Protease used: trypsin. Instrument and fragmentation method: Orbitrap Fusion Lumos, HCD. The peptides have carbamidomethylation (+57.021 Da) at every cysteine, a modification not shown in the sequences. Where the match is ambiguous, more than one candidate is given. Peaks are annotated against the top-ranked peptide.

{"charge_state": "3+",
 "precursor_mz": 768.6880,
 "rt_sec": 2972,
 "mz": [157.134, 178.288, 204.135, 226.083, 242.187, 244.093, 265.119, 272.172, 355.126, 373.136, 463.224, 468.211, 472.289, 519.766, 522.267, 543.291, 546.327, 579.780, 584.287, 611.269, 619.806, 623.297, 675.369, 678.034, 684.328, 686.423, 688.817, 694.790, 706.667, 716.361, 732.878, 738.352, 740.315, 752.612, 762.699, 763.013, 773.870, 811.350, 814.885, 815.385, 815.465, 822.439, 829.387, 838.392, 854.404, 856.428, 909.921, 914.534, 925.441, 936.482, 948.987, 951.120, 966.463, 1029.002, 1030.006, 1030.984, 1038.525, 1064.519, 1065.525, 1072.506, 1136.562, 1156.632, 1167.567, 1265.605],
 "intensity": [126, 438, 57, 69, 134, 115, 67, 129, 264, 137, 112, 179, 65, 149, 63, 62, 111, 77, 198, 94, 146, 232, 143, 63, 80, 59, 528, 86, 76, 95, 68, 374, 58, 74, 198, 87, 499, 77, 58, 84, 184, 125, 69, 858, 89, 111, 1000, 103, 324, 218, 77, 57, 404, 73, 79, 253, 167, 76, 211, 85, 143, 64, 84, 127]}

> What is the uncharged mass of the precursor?
Evaluating 3 × (m/z − 1.00728) gives 2303.042 Da.

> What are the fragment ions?
272.172: y2 +PR, 543.291: y5 +AAE, 522.267: y10 2+, 579.780: y11 2+ +D, 623.297: y12 2+ +S, 688.817: y13 2+ +M, 738.352: y14 2+ +V, 773.870: y15 2+ +A, 838.392: y16 2+ +E, 909.921: y17 2+ +E(me), 966.463: y18 2+ +L, 1030.984: y19 2+ +E, 244.093: b2 +EN, 373.136: b3 +E, 829.387: y16-H2O 2+, 226.083: b2-H2O, 355.126: b3-H2O, 468.211: b4-H2O, 611.269: b5-H2O, 740.315: b6-H2O, 811.350: b7-H2O, 763.013: parent-NH3 3+

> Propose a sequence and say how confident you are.
ENELE(me)EAVMSDRDTGAAAEPR - 90%

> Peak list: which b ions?
b2 and b3.